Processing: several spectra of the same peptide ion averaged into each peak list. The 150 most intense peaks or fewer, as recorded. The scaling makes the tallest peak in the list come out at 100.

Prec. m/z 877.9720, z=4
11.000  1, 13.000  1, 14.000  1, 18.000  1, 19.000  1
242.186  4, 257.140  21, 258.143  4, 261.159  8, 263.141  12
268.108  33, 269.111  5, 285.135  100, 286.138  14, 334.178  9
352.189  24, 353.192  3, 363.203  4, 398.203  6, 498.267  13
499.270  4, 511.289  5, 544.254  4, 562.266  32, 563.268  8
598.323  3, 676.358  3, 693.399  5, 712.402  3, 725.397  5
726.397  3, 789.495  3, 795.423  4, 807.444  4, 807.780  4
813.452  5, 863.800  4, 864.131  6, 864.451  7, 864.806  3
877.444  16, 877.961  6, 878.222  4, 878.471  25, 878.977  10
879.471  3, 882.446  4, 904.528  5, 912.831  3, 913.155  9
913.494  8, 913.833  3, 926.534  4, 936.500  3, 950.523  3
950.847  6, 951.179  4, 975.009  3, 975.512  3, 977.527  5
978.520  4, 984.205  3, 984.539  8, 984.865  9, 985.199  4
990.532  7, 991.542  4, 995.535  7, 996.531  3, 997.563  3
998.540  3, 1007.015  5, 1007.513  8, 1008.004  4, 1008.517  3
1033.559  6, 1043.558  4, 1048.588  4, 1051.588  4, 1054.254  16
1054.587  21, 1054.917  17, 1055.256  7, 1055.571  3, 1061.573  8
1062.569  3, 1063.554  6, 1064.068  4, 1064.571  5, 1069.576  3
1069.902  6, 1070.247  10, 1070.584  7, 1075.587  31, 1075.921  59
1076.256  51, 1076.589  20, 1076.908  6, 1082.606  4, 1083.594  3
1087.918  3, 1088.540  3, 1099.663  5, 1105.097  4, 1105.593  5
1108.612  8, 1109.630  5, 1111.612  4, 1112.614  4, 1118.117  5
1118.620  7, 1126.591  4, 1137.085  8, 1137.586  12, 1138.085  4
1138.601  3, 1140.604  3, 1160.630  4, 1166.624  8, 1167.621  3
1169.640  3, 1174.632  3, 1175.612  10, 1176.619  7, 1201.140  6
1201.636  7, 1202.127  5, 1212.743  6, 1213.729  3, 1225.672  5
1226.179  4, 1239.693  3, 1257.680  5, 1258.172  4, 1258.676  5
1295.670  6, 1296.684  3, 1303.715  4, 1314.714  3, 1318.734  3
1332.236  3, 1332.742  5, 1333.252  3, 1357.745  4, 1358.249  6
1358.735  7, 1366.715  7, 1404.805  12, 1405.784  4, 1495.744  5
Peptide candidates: {"FHPSVNLSILKFLGFEQTFKNALTTLPM[Oxidation]GGGK": "90%"}
Mods: oxidation on M28
Formula: C163H254N40O44S
Theoretical neutral mass: 3507.8588 Da
Bond coverage: 14 of 31
From protein: NADP-specific glutamate dehydrogenase (gdhA, P00370)
Residues: 97-128
Residues the ladder does not order: F1-H2, P3-L7, G14-F19, L23-L26, P27-G29, G30-K32
Peak identities: int(LK) at 242.186, a2 at 257.140, a2 isotope at 258.143, y3 at 261.159, b2 at 285.135, b2 isotope at 286.138, b7++ at 398.203, b9++ at 498.267, int(PSVNL) at 511.289, y6 at 562.266, y6 isotope at 563.268, int(PSVNLS) at 598.323, y8-CH4SO at 712.402, b7 at 795.423, y9-CH4SO at 813.452, b8-H2O at 864.451, b8 at 882.446, y10-CH4SO at 926.534, y19-CH4SO++ at 975.009, y19-CH4SO++ isotope at 975.512, b9-H2O at 977.527, b9-H2O isotope at 978.520, y10 at 990.532, y10 isotope at 991.542, b9 at 995.535, b9 isotope at 996.531, y11-CH4SO at 997.563, y19++ at 1007.015, y19++ isotope at 1007.513, y19++ 2nd isotope at 1008.004, y19++ 3rd isotope at 1008.517, y11-H2O at 1043.558, y11 at 1061.573, y11 isotope at 1062.569, y20++ at 1063.554, y20++ isotope at 1064.068, y20++ 2nd isotope at 1064.571, y30+++ at 1075.587, y30+++ isotope at 1075.921, y30+++ 2nd isotope at 1076.256, y30+++ 3rd isotope at 1076.589, b29+++ at 1083.594, y21-CH4SO++ at 1105.097, y21-CH4SO++ isotope at 1105.593, b10 at 1108.612, b10 isotope at 1109.630, y12-CH4SO at 1111.612, y12-CH4SO isotope at 1112.614, y21++ at 1137.085, y21++ isotope at 1137.586, y21++ 2nd isotope at 1138.085, y21++ 3rd isotope at 1138.601, y12 at 1175.612, y12 isotope at 1176.619, y22++ at 1201.140, y22++ isotope at 1201.636, y22++ 2nd isotope at 1202.127, y23-CH4SO++ at 1225.672, y23-CH4SO++ isotope at 1226.179, y13-CH4SO at 1239.693, y23++ at 1257.680, y23++ isotope at 1258.172, y23++ 2nd isotope at 1258.676, y13 at 1303.715, y25++ at 1357.745, y25++ isotope at 1358.249, y25++ 2nd isotope at 1358.735, y26-NH3++ at 1405.784

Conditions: Origin (species): Escherichia coli. Ions fragmented via HCD.